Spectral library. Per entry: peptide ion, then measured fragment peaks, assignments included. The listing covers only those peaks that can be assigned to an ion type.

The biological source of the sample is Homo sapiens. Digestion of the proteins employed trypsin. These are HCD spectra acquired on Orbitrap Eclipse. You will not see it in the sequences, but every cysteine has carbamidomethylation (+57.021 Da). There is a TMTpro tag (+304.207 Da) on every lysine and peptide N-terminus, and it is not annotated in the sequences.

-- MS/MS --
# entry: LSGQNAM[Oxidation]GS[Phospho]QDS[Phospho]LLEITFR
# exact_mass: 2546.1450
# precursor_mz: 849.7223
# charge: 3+
peak_mz | height | assignment
:-: | :-: | :-:
120.080 | 30 | immonium F
175.118 | 46 | y1
186.087 | 10 | GQ internal
305.160 | 13 | y2-NH3
305.214 | 15 | whole tag
322.186 | 27 | y2
390.302 | 15 | a1
418.298 | 72 | b1
423.234 | 100 | y3
487.319 | 13 | b2-H2O
505.330 | 57 | b2
536.318 | 83 | y4
562.351 | 35 | b3
662.414 | 16 | a4
665.360 | 69 | y5
690.409 | 78 | b4
776.457 | 13 | a5
778.443 | 55 | y6
804.451 | 57 | b5
875.488 | 66 | b6
891.527 | 17 | y7
958.525 | 12 | b7-CH4SO
960.548 | 35 | y8-H3PO4
1022.524 | 32 | b7
1075.573 | 43 | y9-H3PO4
Estimated probability: 99%